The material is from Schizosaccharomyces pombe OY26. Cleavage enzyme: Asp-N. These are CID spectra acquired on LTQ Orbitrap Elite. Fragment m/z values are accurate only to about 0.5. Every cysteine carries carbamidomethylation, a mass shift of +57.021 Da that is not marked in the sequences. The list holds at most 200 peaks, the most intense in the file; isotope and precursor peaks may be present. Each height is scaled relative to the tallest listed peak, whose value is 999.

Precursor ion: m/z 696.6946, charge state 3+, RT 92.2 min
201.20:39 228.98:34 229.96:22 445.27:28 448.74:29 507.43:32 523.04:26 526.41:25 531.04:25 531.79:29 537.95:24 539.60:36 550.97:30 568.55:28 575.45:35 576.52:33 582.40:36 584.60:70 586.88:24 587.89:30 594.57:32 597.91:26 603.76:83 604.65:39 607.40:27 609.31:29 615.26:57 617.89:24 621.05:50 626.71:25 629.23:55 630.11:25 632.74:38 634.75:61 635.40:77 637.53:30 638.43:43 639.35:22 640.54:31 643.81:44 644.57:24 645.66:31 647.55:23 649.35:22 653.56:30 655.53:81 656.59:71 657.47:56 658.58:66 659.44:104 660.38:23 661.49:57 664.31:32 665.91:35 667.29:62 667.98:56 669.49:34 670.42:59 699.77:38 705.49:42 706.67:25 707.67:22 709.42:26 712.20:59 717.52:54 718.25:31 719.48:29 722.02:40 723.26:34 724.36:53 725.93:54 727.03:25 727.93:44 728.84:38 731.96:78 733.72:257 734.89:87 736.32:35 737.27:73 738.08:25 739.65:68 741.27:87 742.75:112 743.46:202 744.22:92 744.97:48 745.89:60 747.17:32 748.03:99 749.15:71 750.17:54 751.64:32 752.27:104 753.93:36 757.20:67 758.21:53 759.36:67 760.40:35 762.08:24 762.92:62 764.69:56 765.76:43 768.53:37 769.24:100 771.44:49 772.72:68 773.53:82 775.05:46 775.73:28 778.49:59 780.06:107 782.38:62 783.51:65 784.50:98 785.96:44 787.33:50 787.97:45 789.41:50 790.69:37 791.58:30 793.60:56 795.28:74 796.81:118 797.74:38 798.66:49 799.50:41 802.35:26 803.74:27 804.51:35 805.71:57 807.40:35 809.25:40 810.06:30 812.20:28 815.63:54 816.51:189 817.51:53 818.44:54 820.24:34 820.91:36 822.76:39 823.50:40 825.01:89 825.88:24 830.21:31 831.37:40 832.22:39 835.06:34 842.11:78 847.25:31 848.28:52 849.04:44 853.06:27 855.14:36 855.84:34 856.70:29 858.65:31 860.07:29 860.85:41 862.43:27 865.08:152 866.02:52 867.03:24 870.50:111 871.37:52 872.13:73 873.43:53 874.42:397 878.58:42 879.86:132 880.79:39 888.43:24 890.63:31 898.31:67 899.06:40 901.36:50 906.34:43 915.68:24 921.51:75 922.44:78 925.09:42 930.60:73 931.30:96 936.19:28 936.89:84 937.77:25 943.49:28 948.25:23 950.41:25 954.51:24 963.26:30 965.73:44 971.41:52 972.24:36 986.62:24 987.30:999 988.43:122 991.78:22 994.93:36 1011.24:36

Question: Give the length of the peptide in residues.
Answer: A total of 19 residues.

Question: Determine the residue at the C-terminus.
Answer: Proline, P.

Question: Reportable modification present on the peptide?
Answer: No modifications to list.

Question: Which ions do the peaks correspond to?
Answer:
mz,ion
742.75,y14^2+
816.51,y15^2+
865.08,y16-18^2+
874.42,y16^2+
936.89,b17^2+
987.30,y18^2+ or b18^2+

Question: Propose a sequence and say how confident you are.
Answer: DLIDFSETRPLAQASRATP
Probability: 0.98

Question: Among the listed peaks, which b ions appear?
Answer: b17.